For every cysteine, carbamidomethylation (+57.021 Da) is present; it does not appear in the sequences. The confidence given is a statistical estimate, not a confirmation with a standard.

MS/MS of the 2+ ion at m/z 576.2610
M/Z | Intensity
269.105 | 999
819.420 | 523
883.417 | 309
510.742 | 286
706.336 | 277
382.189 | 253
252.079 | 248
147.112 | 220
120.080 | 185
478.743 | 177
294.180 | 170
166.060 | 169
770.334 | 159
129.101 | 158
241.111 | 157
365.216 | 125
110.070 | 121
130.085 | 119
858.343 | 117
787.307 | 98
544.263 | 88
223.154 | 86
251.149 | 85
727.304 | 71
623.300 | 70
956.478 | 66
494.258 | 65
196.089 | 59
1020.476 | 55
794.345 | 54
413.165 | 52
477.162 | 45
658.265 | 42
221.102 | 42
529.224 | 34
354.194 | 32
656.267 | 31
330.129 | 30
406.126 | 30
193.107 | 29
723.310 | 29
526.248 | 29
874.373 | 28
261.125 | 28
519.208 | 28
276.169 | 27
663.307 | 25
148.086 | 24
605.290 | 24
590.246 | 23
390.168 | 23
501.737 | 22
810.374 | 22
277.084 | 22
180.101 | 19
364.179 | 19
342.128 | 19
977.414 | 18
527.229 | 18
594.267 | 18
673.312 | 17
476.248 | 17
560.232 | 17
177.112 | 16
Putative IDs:
#1 MHIM(ox)EEAFK: 0.99
Molecular formula: C50H78N12O15S2; Mass error: -6.6 ppm; Bond coverage: 8 of 8; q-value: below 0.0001; From protein: 3-oxoacid CoA-transferase, A subunit (Fjoh_0888, A5FLJ7); Position in protein: 141-149; Order not fixed by the main ion series: none
Assignments: 147.112 is y1, 294.180 is y2, 365.216 is y3, 494.258 is y4, 623.300 is y5, 770.334 is y6, 883.417 is y7, 1020.476 is y8, 510.742 is y8²⁺, 269.105 is b2, 382.189 is b3, 529.224 is b4, 658.265 is b5, 787.307 is b6, 858.343 is b7, 129.101 is y1-H2O, 130.085 is y1-NH3, 276.169 is y2-H2O, 476.248 is y4-H2O, 605.290 is y5-H2O, 706.336 is y6-CH4SO, 819.420 is y7-CH4SO, 956.478 is y8-CH4SO, 478.743 is y8-CH4SO²⁺, 501.737 is y8-H2O²⁺, 364.179 is b3-H2O, 594.267 is b5-CH4SO, 723.310 is b6-CH4SO, 794.345 is b7-CH4SO, 241.111 is a2, 354.194 is a3, 544.263 is prec-CH4SO²⁺, 223.154 is int(HI-CO), 251.149 is int(HI), 261.125 is int(IM(ox)), 277.084 is int(M(ox)E), 330.129 is int(EEA), 390.168 is int(IM(ox)E), 406.126 is int(M(ox)EE), 477.162 is int(M(ox)EEA), 519.208 is int(IM(ox)EE), 527.229 is int(HIM(ox)E), 110.070 is imm(H), 120.080 is imm(F)

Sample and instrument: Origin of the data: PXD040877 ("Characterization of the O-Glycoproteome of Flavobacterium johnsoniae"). Organism(s): Flavobacterium johnsoniae UW101. The sample: strain: UW101; material: soluble fraction; extract: SDS-PAGE gel bands, trypsin digest. Digestion was done with trypsin. The peptides were measured on Orbitrap Fusion Lumos.